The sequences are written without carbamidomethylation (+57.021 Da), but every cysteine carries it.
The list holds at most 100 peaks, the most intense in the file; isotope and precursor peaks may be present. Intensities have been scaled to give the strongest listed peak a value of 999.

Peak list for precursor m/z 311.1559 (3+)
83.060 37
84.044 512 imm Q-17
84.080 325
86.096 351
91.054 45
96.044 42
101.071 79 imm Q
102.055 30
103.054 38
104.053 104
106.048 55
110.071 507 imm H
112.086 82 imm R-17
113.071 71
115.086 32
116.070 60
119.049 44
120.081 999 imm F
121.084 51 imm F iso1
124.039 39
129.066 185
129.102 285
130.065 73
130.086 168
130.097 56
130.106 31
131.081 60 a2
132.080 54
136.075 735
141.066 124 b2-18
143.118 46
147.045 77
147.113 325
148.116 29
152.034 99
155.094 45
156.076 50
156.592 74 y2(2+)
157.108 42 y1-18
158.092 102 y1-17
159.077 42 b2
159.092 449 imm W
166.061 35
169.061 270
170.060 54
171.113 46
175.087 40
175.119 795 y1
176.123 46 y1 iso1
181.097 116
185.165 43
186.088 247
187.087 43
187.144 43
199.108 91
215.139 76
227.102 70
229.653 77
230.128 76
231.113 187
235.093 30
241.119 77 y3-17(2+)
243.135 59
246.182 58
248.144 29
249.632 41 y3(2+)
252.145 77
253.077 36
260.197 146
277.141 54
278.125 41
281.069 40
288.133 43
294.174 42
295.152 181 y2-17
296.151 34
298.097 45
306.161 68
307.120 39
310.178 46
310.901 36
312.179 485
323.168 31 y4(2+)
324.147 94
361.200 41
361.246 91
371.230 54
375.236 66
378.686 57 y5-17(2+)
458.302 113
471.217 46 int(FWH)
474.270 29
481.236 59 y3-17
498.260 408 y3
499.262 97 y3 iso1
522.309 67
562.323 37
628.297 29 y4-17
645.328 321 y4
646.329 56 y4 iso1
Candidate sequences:
1) TGQFWHR: almost certain, 99%
Molecular formula: C43H58N14O10
Calculated mass: 930.4460 Da
Intensity explained: 43%
Cleavages seen: 5 of 6
Organism: Toxoplasma gondii
Measured neutral mass: 930.446 Da
Residues the ladder does not order: T1-G2

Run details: Sample from Toxoplasma gondii ME49. Recorded for this sample: strain: ME49; extract: in-gel tryptic digest. enzyme=trypsin. Measurements were performed with Orbitrap Eclipse as the instrument.